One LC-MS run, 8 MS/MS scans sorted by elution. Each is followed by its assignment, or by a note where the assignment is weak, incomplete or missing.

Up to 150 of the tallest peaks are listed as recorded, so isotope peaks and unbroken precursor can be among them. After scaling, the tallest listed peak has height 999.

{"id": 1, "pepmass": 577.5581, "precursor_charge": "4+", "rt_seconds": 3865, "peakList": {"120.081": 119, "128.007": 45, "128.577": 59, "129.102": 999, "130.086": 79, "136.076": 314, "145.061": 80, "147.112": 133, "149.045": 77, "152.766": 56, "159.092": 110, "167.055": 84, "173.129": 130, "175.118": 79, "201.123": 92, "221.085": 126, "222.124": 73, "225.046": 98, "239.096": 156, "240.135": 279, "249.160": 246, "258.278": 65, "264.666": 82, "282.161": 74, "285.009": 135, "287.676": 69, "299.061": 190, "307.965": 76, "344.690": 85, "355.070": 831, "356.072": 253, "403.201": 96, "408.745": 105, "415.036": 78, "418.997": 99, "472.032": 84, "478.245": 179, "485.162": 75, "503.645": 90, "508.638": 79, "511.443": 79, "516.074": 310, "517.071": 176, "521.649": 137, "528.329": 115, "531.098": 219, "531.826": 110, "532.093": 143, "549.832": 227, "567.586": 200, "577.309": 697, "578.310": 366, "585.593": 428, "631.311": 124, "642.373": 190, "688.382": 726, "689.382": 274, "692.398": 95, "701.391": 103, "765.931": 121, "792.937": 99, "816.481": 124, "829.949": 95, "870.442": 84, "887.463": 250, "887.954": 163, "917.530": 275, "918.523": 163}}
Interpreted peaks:
175.118  y1
478.245  y3
688.382  y5
344.690  y5++
816.481  y6
408.745  y6++
917.530  y7
701.391  y11++
765.931  y12++
829.949  y13++
887.463  y14++
692.398  y11-H2O++
240.135  b2-H2O
403.201  b3-H2O
631.311  b5-H2O
136.076  Y immonium
159.092  W immonium
689.382  y5 13C
Matches: {"EKYIDQEELNKTKPIW(ox)TR": 0.70, "something unlisted": 0.30}

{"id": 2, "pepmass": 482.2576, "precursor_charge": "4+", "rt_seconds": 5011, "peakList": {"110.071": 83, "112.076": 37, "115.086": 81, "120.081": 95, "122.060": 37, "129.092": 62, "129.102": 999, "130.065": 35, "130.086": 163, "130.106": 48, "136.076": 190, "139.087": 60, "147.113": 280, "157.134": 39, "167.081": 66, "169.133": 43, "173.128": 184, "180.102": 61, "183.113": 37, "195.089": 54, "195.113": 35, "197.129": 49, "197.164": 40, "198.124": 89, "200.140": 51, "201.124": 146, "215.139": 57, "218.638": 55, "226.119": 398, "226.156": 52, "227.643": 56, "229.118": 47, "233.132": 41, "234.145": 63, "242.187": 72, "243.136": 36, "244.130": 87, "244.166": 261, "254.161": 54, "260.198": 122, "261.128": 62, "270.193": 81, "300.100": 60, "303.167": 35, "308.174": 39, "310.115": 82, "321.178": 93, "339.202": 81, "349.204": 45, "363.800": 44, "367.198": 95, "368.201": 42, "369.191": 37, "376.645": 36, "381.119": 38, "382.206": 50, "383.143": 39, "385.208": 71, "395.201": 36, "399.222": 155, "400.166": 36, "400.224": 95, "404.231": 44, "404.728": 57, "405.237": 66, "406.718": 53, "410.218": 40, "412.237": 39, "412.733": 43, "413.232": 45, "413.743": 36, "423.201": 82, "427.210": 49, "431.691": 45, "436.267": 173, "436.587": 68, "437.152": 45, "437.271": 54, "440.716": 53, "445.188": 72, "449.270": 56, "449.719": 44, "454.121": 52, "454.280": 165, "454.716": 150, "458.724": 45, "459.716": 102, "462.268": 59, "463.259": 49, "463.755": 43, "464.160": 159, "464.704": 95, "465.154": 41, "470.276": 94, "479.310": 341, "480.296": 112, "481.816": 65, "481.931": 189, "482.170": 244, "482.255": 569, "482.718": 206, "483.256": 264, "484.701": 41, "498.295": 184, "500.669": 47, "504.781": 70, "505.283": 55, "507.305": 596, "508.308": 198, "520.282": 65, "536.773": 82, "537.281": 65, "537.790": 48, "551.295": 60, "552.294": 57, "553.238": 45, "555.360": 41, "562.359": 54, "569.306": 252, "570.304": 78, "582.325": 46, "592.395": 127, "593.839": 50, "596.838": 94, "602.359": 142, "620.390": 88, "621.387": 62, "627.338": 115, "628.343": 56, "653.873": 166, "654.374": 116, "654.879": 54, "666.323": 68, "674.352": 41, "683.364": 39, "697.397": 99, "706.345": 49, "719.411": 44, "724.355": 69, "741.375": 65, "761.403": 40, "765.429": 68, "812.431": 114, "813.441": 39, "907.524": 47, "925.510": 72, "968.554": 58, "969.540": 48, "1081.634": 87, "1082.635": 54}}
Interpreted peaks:
147.113  y1
260.198  y2
454.280  y4
227.643  y4++
569.306  y5
697.397  y6
349.204  y6++
812.431  y7
406.718  y7++
925.510  y8
463.259  y8++
536.773  y9++
385.208  b3
498.295  b4
627.338  b5
741.375  b6
129.102  y1-H2O
130.086  y1-NH3
242.187  y2-H2O
436.267  y4-H2O
551.295  y5-H2O
504.781  y9-CH4SO++
706.345  y12-NH3++
367.198  b3-H2O
724.355  b6-NH3
229.118  a2
482.255  precursor++++
308.174  GHI internal
310.115  DGH internal
423.201  DGHI internal
110.071  H immonium
130.106  y1-H2O 13C
368.201  b3-H2O 13C
437.271  y4-H2O 13C
505.283  y9-CH4SO++ 13C
570.304  y5 13C
628.343  b5 13C
813.441  y7 13C
Matches: {"(fo)-DIKLENLM(ox)LDKDGHIK": 0.55, "DIK(fo)LENLM(ox)LDKDGHIK": 0.15, "DLK(fo)LENLM(ox)LDKDGHIK": 0.15}

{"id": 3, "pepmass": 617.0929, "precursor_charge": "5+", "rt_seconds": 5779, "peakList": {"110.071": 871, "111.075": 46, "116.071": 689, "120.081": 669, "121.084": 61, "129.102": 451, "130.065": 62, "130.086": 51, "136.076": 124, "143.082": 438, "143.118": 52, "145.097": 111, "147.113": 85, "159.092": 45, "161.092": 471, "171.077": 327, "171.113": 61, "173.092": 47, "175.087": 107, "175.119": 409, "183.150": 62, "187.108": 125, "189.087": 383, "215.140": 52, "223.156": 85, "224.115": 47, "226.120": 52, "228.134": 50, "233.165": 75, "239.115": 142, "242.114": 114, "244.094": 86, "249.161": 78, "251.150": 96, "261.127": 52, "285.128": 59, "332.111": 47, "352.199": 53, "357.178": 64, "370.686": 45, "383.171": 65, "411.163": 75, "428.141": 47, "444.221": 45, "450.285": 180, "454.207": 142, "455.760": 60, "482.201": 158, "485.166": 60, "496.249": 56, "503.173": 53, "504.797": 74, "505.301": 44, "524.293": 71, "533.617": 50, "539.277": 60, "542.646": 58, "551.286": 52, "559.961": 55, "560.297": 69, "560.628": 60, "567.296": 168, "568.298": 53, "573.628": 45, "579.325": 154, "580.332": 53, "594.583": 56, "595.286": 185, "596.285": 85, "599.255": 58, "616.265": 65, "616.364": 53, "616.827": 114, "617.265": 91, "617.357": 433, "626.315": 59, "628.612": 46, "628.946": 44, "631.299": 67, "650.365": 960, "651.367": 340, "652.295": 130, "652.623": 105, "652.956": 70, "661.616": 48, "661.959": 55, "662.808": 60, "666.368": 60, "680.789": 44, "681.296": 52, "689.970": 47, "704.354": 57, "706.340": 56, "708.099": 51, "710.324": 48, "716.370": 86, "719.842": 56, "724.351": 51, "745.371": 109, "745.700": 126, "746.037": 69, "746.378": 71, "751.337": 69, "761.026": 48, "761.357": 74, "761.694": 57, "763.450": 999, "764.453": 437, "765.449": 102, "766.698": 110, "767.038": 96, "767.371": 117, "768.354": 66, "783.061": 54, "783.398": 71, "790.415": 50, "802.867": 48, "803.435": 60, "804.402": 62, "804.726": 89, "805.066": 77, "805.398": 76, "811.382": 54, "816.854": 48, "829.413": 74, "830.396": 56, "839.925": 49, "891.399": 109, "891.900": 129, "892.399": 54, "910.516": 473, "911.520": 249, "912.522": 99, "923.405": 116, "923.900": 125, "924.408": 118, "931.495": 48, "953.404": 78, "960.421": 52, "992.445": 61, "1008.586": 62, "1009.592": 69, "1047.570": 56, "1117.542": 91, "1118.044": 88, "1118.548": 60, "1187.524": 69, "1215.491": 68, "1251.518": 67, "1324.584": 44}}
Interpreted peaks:
175.119  y1
450.285  y3
579.325  y4
650.365  y5
763.450  y6
910.516  y7
455.760  y7++
1047.570  y8
524.293  y8++
704.354  y11++
559.961  y13+++
766.698  y19+++
804.402  y20+++
189.087  b2
960.421  b18++
171.077  b2-H2O
242.114  b3-H2O
161.092  a2
143.118  LG-CO internal
145.097  TA-CO internal
171.113  LG internal
173.092  TA internal
223.156  HL-CO internal
228.134  LGG internal
239.115  TH internal
244.094  AGD internal
251.150  HL internal
352.199  THL internal
357.178  LGGE internal
411.163  GDTH internal
110.071  H immonium
120.081  F immonium
111.075  H immonium 13C
121.084  F immonium 13C
560.297  y13+++ 13C
560.628  y13+++ 13C2
580.332  y4 13C
651.367  y5 13C
764.453  y6 13C
765.449  y6 13C2
767.038  y19+++ 13C
767.371  y19+++ 13C2
911.520  y7 13C
912.522  y7 13C2
Matches: {"STAGDTHLGGEDFDNRM(ox)VNHFIAEFKR with an M+1 precursor": 0.45, "STAGDTHLGGEDFDNRM(ox)VN(deam)HFIAEFKR": 0.35, "STAGDTHLGGEDFDN(deam)RM(ox)VNHFIAEFKR": 0.15}
Either deamidation, or the instrument picked a heavier isotope.

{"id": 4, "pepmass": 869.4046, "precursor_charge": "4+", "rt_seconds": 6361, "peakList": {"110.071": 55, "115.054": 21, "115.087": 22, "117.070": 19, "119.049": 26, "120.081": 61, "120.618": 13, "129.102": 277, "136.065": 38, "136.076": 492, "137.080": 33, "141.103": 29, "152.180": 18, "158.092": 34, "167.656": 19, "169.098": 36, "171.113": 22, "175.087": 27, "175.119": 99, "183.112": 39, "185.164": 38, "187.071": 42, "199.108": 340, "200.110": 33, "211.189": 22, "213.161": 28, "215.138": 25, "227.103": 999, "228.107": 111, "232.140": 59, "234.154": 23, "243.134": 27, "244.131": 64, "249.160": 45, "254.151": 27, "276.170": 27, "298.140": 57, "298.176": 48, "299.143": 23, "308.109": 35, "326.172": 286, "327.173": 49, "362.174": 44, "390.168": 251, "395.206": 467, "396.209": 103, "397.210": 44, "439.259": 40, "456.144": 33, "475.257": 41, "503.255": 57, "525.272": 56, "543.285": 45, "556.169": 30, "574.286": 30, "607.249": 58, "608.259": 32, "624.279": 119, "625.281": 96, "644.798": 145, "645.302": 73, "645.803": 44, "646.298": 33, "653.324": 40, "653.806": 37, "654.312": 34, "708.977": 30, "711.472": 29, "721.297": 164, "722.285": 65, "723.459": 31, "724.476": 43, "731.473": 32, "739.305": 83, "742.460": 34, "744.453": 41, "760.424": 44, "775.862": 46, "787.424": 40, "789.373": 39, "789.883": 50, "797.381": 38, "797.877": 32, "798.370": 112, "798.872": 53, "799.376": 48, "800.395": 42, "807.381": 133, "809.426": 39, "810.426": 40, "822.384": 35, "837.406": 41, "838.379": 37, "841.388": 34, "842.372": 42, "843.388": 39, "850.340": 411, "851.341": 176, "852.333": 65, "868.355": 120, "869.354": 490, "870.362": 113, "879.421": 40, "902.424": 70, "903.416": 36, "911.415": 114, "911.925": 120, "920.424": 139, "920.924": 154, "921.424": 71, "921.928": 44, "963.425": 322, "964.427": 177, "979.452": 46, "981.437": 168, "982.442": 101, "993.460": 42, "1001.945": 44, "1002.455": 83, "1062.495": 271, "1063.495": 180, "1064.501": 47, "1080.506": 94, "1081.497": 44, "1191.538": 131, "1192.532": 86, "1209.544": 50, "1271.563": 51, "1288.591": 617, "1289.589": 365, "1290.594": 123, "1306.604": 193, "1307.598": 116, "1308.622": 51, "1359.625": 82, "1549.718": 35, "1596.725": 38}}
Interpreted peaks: no ion series assigned
Matches: unidentified

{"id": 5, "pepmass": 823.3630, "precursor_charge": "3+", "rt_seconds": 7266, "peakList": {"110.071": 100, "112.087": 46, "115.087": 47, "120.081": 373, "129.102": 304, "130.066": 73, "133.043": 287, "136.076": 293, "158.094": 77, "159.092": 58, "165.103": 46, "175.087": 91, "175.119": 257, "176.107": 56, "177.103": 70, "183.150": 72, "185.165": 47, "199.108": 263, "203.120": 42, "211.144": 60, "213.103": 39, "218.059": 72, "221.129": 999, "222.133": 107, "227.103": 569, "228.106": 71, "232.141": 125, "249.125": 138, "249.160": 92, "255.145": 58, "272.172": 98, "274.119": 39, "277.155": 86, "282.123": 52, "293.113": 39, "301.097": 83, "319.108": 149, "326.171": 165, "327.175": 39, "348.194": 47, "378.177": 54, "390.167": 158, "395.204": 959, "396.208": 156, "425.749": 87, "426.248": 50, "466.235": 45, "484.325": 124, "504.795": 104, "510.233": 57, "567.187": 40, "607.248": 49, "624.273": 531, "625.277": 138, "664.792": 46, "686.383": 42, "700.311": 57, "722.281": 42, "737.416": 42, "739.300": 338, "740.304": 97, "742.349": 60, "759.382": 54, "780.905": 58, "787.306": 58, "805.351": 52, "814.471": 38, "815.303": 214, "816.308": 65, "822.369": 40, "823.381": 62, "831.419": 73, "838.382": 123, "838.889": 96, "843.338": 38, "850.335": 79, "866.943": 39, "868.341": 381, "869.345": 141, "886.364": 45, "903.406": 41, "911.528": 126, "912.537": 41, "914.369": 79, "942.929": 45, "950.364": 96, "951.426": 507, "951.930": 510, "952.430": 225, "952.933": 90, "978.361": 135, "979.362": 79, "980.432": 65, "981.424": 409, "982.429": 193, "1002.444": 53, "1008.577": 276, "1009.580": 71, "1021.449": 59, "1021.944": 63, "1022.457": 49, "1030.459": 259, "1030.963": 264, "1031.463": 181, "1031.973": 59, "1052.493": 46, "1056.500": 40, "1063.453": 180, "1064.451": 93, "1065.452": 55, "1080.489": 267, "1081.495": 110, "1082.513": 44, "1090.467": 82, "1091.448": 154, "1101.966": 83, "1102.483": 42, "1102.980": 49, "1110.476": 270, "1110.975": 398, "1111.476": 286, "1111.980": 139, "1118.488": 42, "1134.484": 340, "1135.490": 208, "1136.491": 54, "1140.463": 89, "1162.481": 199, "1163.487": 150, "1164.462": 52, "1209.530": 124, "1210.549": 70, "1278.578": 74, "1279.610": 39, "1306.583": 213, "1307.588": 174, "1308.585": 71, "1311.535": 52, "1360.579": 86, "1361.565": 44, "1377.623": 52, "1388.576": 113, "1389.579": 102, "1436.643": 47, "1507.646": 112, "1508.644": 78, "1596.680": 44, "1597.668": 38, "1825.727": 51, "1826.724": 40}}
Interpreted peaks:
175.119  y1
232.141  y2
395.204  y3
510.233  y4
624.273  y5
739.300  y6
868.341  y7
981.424  y8
1080.489  y9
1209.530  y10
1306.583  y11
1377.623  y12
951.426  y16++
1030.459  y18++
1110.476  y19++
249.125  b2
815.303  b7
978.361  b8
1091.448  b9
1162.481  b10
1388.576  b12
158.094  y1-NH3
378.177  y3-NH3
607.248  y5-NH3
722.281  y6-NH3
850.335  y7-H2O
1063.453  y9-NH3
1360.579  y12-NH3
942.929  y16-NH3++
1021.449  y18-H2O++
1101.966  y19-NH3++
221.129  a2
787.306  a7
950.364  a8
1134.484  a10
199.108  TP internal
218.059  C(cam)G internal
227.103  PE internal
249.160  YL-CO internal
277.155  YL internal
301.097  C(cam)GT-H2O internal
319.108  C(cam)GT internal
326.171  PEV internal
112.087  R-NH3 immonium
120.081  F immonium
133.043  C(cam) immonium
136.076  Y immonium
222.133  a2 13C
228.106  PE internal 13C
327.175  PEV internal 13C
396.208  y3 13C
625.277  y5 13C
740.304  y6 13C
816.308  b7 13C
869.345  y7 13C
951.930  y16++ 13C
952.430  y16++ 13C2
952.933  y16++ 13C3
979.362  b8 13C
982.429  y8 13C
1021.944  y18-H2O++ 13C
1030.963  y18++ 13C
1031.463  y18++ 13C2
1031.973  y18++ 13C3
1064.451  y9-NH3 13C
1065.452  y9-NH3 13C2
1081.495  y9 13C
1110.975  y19++ 13C
1111.476  y19++ 13C2
1111.980  y19++ 13C3
1135.490  a10 13C
1136.491  a10 13C2
1163.487  b10 13C
1307.588  y11 13C
1308.585  y11 13C2
1389.579  b12 13C
Matches: {"TFC(cam)GTPEYLAPEVLEDNDYGR with a sodium ion in place of a proton (+21.982 Da); the site is not settled": 0.90}

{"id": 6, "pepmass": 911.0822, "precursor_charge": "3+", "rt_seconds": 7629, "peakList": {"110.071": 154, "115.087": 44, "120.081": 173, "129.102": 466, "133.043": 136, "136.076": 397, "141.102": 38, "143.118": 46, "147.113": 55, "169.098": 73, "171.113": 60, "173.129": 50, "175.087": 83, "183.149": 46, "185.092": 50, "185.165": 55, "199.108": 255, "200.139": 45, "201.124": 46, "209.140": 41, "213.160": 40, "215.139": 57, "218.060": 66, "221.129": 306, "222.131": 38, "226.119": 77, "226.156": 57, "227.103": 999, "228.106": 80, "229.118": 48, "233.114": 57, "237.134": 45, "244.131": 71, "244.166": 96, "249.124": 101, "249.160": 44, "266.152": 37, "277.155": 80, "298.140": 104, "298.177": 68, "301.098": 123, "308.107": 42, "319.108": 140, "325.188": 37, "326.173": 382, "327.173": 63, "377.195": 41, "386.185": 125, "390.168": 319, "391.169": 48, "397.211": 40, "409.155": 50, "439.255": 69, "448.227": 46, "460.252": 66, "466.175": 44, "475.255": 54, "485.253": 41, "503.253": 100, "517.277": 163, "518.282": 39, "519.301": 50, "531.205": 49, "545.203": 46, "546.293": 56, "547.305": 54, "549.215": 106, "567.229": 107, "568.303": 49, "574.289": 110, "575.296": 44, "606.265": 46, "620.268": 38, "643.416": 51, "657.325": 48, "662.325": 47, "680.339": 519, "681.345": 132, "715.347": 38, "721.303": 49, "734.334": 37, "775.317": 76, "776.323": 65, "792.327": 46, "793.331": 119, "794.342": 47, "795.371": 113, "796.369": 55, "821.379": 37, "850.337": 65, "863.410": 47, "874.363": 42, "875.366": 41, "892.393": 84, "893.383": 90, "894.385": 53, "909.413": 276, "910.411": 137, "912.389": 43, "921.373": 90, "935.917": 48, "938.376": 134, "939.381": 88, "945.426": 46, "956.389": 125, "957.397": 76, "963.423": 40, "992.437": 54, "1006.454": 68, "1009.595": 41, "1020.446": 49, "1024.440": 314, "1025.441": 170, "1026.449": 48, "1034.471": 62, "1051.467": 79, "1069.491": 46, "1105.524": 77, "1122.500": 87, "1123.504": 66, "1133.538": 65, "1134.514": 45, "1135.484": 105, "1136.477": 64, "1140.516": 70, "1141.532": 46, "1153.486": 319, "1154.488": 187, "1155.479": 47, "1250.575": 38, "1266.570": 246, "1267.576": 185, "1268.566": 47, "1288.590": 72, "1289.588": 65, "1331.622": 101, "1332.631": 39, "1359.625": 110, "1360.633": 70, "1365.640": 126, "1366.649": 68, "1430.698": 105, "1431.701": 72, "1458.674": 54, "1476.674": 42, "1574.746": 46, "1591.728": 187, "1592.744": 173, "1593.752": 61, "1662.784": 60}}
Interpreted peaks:
233.114  y2
460.252  y4
517.277  y5
680.339  y6
795.371  y7
909.413  y8
1024.440  y9
1153.486  y10
1266.570  y11
1365.640  y12
1591.728  y14
1662.784  y15
1034.471  y18++
1133.538  y20++
249.124  b2
409.155  b3
466.175  b4
567.229  b5
793.331  b7
956.389  b8
1069.491  b9
1140.516  b10
662.325  y6-H2O
892.393  y8-NH3
1135.484  y10-H2O
1476.674  y13-H2O
549.215  b5-H2O
775.317  b7-H2O
938.376  b8-H2O
1051.467  b9-H2O
1122.500  b10-H2O
221.129  a2
141.102  AP-CO internal
143.118  AV-CO internal
169.098  AP internal
171.113  AV internal
185.165  VL-CO internal
199.108  TP internal
201.124  EV-CO internal
213.160  VL internal
218.060  C(cam)G internal
227.103  PE internal
229.118  EV internal
249.160  YL-CO internal
277.155  YL internal
298.140  APE internal
301.098  C(cam)GT-H2O internal
308.107  FC(cam) internal
319.108  C(cam)GT internal
326.173  PEV internal
377.195  YGR internal
390.168  PEY internal
397.211  APEV internal
439.255  PEVL internal
503.253  PEYL internal
568.303  PEVLE internal
574.289  PEYLA internal
120.081  F immonium
133.043  C(cam) immonium
136.076  Y immonium
222.131  a2 13C
228.106  PE internal 13C
327.173  PEV internal 13C
391.169  PEY internal 13C
518.282  y5 13C
575.296  PEYLA internal 13C
681.345  y6 13C
776.323  b7-H2O 13C
796.369  y7 13C
910.411  y8 13C
939.381  b8-H2O 13C
957.397  b8 13C
1025.441  y9 13C
1026.449  y9 13C2
1123.504  b10-H2O 13C
1154.488  y10 13C
1267.576  y11 13C
1366.649  y12 13C
1592.744  y14 13C
1593.752  y14 13C2
Matches: {"TFC(cam)GTPEYLAPEVLEDNDYGRAVD": 0.99}
Molecular formula: C119H175N29O43S; Monoisotopic mass: 2730.2119 Da; Specificity: one end was not made by the enzyme

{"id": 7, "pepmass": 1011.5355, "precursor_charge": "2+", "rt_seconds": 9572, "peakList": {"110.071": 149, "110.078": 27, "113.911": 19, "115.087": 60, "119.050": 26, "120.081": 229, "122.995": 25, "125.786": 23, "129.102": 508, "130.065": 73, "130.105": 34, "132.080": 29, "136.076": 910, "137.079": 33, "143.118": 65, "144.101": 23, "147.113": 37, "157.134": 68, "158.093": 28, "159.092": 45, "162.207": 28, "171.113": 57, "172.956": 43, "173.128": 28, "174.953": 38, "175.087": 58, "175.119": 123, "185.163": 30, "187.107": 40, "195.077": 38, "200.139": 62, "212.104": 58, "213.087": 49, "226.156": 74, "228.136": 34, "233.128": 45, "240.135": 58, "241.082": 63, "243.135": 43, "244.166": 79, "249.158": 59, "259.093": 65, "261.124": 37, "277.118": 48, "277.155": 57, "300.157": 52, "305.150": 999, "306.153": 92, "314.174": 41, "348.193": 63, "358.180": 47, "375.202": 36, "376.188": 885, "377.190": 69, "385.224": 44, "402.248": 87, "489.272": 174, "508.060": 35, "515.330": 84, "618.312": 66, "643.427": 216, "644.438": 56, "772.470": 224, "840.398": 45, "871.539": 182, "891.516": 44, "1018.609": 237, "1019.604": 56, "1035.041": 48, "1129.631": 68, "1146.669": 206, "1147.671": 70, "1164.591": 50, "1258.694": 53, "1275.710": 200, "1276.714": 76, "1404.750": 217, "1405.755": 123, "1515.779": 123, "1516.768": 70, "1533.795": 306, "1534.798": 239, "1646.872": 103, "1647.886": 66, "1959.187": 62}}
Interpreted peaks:
175.119  y1
402.248  y3
515.330  y4
643.427  y5
772.470  y6
871.539  y7
1018.609  y8
1146.669  y9
1275.710  y10
1404.750  y11
1533.795  y12
1646.872  y13
305.150  b2
376.188  b3
489.272  b4
618.312  b5
158.093  y1-NH3
385.224  y3-NH3
1129.631  y9-NH3
1258.694  y10-NH3
1515.779  y12-H2O
358.180  b3-H2O
277.155  a2
348.193  a3
200.139  LN-CO internal
228.136  LN internal
241.082  EE-H2O internal
243.135  IE internal
259.093  EE internal
314.174  AIE internal
375.202  QFV internal
120.081  F immonium
136.076  Y immonium
137.079  Y immonium 13C
306.153  b2 13C
377.190  b3 13C
1019.604  y8 13C
1147.671  y9 13C
1276.714  y10 13C
1405.755  y11 13C
1534.798  y12 13C
1647.886  y13 13C
Matches: {"(fo)-IYAIEEEQFVEKLNLR": 0.90}
Molecular formula: C92H144N22O29; Monoisotopic mass: 2021.0470 Da

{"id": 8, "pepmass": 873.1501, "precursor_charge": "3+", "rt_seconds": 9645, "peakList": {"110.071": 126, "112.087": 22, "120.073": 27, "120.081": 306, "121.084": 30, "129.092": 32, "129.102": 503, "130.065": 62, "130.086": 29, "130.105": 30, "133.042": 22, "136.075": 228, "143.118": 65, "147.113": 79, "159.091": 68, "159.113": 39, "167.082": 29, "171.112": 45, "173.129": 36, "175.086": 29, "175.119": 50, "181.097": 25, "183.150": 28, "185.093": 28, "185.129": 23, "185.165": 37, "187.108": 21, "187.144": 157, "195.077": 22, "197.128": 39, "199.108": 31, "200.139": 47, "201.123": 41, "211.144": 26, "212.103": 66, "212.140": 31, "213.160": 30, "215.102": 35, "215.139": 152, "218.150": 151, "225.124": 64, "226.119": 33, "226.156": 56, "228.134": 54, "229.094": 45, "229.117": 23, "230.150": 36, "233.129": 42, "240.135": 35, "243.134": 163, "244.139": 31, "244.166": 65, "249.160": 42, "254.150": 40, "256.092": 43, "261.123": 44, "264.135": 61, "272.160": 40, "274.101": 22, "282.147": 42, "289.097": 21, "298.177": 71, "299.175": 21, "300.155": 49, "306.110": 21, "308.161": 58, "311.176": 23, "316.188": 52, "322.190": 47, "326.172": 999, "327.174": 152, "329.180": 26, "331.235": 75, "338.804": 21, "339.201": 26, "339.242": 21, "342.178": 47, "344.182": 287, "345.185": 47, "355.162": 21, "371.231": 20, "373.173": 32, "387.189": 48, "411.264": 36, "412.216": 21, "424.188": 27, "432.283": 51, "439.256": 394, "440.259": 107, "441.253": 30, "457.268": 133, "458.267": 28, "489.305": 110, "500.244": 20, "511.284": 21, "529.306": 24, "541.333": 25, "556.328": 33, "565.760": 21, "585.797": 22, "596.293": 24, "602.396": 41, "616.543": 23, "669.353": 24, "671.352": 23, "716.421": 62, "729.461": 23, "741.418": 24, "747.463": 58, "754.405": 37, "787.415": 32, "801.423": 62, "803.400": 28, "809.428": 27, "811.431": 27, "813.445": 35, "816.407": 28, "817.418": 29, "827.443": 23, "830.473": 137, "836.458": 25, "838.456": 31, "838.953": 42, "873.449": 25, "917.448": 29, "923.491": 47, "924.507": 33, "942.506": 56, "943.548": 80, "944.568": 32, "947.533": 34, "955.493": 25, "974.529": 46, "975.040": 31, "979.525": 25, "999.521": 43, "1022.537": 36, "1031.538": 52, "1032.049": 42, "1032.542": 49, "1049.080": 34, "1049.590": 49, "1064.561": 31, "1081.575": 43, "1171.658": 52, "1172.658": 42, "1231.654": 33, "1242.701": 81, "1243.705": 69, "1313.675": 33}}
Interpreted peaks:
147.113  y1
218.150  y2
331.235  y3
432.283  y4
489.305  y5
602.396  y6
716.421  y7
830.473  y8
943.548  y9
1171.658  y11
1242.701  y12
838.456  y16++
923.491  y18++
1031.538  y20++
243.134  b2
344.182  b3
457.268  b4
556.328  b5
671.352  b6
942.506  b9
999.521  b10
129.102  y1-H2O
130.086  y1-NH3
200.139  y2-H2O
201.123  y2-NH3
813.445  y8-NH3
801.423  y15-NH3++
1022.537  y20-H2O++
225.124  b2-H2O
326.172  b3-H2O
439.256  b4-H2O
754.405  b7-H2O
811.431  b8-H2O
924.507  b9-H2O
215.139  a2
316.188  a3
143.118  GI-CO internal
171.112  GI internal
185.129  IA internal
185.165  IV-CO internal
187.108  VD-CO internal
212.140  TK-H2O internal
213.160  IV internal
215.102  VD internal
228.134  IN internal
229.094  NN internal
229.117  DL internal
230.150  TK internal
254.150  TGI-H2O internal
256.092  DTG-H2O internal
272.160  TGI internal
274.101  DTG internal
300.155  ADL internal
306.110  GM(ox)T internal
329.180  TGIG internal
342.178  INN internal
373.173  VDTG internal
387.189  DTGI internal
130.105  y1-H2O 13C
244.139  b2 13C
327.174  b3-H2O 13C
345.185  b3 13C
440.259  b4-H2O 13C
458.267  b4 13C
838.953  y16++ 13C
1172.658  y11 13C
1243.705  y12 13C
Matches: {"(fo)-TLTIVDTGIGM(ox)TKADLINNLGTIAK": 0.45, "(fo)-TLTLVDTGIGM(ox)TKADLINNLGTIAK": 0.45}
The I/L forms fit the peaks equally well.

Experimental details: Species sampled: Homo sapiens. Enzyme used for proteolysis: trypsin. Run on Orbitrap Fusion Lumos, fragmented with HCD.